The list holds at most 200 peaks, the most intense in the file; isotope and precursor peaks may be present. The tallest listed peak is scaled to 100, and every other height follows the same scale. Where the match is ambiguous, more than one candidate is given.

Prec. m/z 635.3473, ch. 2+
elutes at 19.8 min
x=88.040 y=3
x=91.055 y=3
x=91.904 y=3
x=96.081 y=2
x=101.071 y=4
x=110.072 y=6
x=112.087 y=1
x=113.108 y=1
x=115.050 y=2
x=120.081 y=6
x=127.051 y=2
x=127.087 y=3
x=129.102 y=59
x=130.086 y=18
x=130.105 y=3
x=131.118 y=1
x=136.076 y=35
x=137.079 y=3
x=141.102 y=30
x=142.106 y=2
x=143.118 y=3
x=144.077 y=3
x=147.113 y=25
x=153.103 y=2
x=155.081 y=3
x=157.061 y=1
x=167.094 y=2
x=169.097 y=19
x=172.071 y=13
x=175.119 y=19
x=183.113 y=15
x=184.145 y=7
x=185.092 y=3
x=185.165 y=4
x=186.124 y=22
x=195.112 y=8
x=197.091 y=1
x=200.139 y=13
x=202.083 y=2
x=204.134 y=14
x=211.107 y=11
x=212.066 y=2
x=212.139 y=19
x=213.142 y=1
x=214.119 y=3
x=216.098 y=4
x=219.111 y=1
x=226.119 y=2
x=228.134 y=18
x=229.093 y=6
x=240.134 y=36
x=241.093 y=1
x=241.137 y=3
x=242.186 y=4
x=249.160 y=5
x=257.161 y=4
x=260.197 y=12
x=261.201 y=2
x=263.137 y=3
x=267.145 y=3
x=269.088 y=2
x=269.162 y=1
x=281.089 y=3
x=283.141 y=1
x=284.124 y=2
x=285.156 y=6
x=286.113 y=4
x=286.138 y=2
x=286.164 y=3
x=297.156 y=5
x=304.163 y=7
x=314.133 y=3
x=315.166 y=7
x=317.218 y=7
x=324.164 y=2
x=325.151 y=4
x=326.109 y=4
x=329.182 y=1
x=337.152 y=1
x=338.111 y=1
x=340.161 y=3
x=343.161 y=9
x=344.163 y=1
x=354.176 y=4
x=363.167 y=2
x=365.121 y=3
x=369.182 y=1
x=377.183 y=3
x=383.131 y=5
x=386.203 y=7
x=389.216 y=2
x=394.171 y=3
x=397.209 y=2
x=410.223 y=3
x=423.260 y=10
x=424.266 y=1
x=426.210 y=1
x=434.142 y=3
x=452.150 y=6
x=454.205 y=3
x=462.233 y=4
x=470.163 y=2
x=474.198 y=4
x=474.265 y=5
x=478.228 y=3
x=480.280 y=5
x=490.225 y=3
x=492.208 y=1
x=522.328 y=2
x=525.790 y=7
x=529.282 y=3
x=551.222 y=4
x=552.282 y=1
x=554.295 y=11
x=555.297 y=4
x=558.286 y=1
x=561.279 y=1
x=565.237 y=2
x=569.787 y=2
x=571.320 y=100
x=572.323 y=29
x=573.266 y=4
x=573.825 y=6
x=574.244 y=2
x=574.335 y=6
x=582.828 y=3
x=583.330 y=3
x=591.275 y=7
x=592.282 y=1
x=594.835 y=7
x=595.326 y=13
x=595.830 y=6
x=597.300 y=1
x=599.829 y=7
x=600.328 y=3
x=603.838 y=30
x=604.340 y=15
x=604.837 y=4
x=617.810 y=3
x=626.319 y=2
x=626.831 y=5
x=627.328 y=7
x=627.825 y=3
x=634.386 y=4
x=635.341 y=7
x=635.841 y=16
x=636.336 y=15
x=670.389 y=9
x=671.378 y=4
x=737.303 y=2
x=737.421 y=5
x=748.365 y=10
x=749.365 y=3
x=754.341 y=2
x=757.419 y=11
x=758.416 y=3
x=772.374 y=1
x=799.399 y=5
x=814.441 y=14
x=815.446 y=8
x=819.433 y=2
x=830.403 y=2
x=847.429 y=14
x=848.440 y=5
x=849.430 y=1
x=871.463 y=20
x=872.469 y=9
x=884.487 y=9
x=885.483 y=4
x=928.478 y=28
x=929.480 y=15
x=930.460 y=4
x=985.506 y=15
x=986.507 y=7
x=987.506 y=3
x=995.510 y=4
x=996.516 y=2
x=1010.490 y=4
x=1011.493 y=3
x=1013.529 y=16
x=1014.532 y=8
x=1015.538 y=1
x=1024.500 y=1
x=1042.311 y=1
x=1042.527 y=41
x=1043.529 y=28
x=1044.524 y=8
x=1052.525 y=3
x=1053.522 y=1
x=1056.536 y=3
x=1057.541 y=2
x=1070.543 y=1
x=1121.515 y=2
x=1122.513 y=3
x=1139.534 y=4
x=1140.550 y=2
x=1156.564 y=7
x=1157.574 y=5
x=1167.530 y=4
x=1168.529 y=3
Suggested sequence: (cam)-AKEFTNVYIK
Confidence: speculative, 35%
Alternatives: AK(cam)EFTNVYIK - speculative, 35%
These differ only in where the modification sits.
Identified fragments (best match): a1 at 101.071 | immonium F at 120.081 | y1-H2O at 129.102 | y1-NH3 at 130.086 | y1-H2O iso1 at 130.105 | immonium Y at 136.076 | immonium Y iso1 at 137.079 | y1 at 147.113 | b2-NH3 at 240.134 | b2-NH3 iso1 at 241.137 | y2-H2O at 242.186 | b2 at 257.161 | y2 at 260.197 | y2 iso1 at 261.201 | int TNV-H2O at 297.156 | int TNV at 315.166 | int FTN at 363.167 | int NVY at 377.183 | b3 at 386.203 | y3 at 423.260 | y3 iso1 at 424.266 | int FTNV at 462.233 | int TNVY at 478.228 | int EFTN at 492.208 | y4 at 522.328 | y9²⁺ at 571.320 | parent-NH3²⁺ at 626.831 | parent-NH3²⁺ iso1 at 627.328 | parent-NH3²⁺ iso2 at 627.825 | parent²⁺ at 635.341 | y6 at 737.421 | b6 at 748.365 | b6 iso1 at 749.365 | a7 at 819.433 | b7-NH3 at 830.403 | b7 at 847.429 | b7 iso1 at 848.440 | y7 at 884.487 | y7 iso1 at 885.483 | y8-H2O at 995.510 | y8-H2O iso1 at 996.516 | b8 at 1010.490 | b8 iso1 at 1011.493 | y8 at 1013.529 | y8 iso1 at 1014.532 | y8 iso2 at 1015.538

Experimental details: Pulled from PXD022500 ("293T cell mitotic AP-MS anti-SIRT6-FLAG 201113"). Species of origin: Homo sapiens. Digestion enzyme: trypsin. Instrument: Q Exactive HF, HCD.